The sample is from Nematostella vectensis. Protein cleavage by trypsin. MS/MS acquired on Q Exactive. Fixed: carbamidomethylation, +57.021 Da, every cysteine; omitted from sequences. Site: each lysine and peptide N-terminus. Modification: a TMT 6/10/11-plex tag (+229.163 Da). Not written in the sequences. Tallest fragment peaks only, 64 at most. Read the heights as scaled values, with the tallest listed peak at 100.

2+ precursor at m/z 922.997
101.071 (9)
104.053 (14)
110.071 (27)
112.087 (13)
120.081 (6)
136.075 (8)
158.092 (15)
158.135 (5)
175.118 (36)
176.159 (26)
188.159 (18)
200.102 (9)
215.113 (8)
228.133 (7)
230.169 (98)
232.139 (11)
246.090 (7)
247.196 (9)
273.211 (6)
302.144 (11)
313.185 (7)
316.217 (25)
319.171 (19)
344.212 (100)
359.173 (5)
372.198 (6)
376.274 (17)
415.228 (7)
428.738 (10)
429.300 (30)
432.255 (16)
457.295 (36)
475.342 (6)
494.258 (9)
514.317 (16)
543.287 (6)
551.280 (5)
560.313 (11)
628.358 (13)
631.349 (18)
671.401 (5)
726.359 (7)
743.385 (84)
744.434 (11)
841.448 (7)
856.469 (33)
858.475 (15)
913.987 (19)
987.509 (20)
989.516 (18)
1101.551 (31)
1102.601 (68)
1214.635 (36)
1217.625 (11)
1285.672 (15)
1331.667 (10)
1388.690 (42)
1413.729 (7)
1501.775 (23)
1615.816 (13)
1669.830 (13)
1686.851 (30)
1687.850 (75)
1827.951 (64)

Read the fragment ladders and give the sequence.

The precursor is at m/z 922.997, its charge is 2+, and its neutral mass is 1843.979 Da.

The y series is read from the C-terminus and starts from water plus a proton (19.018):
y1 175.118: +156.100 = R
y2 232.139: +57.021 = G
y3 319.171: +87.032 = S
y4 432.255: +113.084 = L/I
y5 560.313: +128.058 = Q
y6 631.349: +71.036 = A
y7 744.434: +113.085 = L/I
y8 858.475: +114.041 = N
y9 989.516: +131.041 = M
y10 1102.601: +113.085 = L/I
y11 1217.625: +115.024 = D
y12 1331.667: +114.042 = N
y13 1388.690: +57.023 = G
y14 1501.775: +113.085 = L/I
End of the y ladder to MH+: 343.21 = N with the terminal +229.16

Series: b; read from: N-terminus; start: a proton (1.007):
b1 344.212: +343.205 = N with the terminal +229.16
b2 457.295: +113.083 = L/I
b3 514.317: +57.022 = G
b4 628.358: +114.041 = N
b5 743.385: +115.027 = D
b6 856.469: +113.084 = L/I
b7 987.509: +131.040 = M
b8 1101.551: +114.042 = N
b9 1214.635: +113.084 = L/I
b10 1285.672: +71.037 = A
b11 1413.729: +128.057 = Q

We match the spectrum to NLGNDLMNLAQLSGR, calculated mass 1843.978 Da. These steps cannot tell L from I.

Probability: 99%
Assignments: 101.071 (imm(Q)) | 104.053 (imm(M)) | 112.087 (imm(R-NH3)) | 158.092 (y1-NH3) | 175.118 (y1) | 200.102 (int. AQ) | 215.113 (y2-NH3) | 228.133 (int. NL) | 230.169 (cleaved tag) | 232.139 (y2) | 246.090 (int. MN) | 302.144 (y3-NH3) | 313.185 (int. LAQ) | 316.217 (a1) | 319.171 (y3) | 344.212 (b1) | 359.173 (int. LMN) | 415.228 (y4-NH3) | 429.300 (a2) | 432.255 (y4) | 457.295 (b2) | 514.317 (b3) | 543.287 (y5-NH3) | 560.313 (y5) | 628.358 (b4) | 631.349 (y6) | 726.359 (b5-NH3) | 743.385 (b5) | 744.434 (y7) | 841.448 (y8-NH3) | 856.469 (b6) | 858.475 (y8) | 913.987 (p-H2O^2) | 987.509 (b7) | 989.516 (y9) | 1101.551 (b8) | 1102.601 (y10) | 1214.635 (b9) | 1217.625 (y11) | 1285.672 (b10) | 1331.667 (y12) | 1388.690 (y13) | 1413.729 (b11) | 1501.775 (y14)